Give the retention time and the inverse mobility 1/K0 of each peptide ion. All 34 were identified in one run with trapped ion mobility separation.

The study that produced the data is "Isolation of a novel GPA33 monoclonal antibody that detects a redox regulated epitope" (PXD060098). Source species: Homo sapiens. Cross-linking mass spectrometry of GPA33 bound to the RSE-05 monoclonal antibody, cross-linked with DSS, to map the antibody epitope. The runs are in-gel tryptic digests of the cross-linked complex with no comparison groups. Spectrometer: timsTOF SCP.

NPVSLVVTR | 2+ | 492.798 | 38.0 min | 0.836
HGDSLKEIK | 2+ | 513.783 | 16.6 min | 0.849
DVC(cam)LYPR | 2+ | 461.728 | 34.4 min | 0.811
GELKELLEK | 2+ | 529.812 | 35.7 min | 0.858
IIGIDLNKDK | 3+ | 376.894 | 36.3 min | 0.731
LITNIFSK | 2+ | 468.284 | 48.6 min | 0.813
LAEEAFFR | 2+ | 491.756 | 43.2 min | 0.800
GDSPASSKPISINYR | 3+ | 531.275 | 32.0 min | 0.791
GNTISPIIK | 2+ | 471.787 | 35.8 min | 0.814
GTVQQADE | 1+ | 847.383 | 12.9 min | 1.290
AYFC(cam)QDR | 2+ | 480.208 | 22.7 min | 0.815
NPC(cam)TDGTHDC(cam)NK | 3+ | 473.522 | 9.0 min | 0.772
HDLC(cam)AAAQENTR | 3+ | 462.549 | 18.2 min | 0.790
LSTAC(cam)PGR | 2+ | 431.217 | 16.3 min | 0.750
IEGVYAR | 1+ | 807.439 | 23.1 min | 1.313
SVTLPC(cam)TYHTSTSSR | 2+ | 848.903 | 30.7 min | 1.120
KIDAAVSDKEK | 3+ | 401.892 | 14.7 min | 0.743
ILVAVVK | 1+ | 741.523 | 38.1 min | 1.294
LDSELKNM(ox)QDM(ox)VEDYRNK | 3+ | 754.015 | 28.8 min | 0.953
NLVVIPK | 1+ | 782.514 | 38.9 min | 1.343
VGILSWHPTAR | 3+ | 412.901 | 38.8 min | 0.758
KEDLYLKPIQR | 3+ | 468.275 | 32.6 min | 0.788
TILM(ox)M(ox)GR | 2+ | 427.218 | 27.3 min | 0.769
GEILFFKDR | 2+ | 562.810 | 47.4 min | 0.894
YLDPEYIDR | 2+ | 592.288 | 38.4 min | 0.898
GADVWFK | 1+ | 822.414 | 40.4 min | 1.332
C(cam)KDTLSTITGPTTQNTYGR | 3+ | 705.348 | 35.1 min | 0.893
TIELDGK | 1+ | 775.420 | 25.0 min | 1.294
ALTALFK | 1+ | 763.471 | 45.6 min | 1.332
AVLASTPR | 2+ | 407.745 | 22.6 min | 0.787
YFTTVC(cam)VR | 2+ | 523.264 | 36.5 min | 0.868
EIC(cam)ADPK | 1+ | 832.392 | 16.0 min | 1.342
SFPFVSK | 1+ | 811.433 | 42.7 min | 1.275
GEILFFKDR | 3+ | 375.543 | 47.4 min | 0.766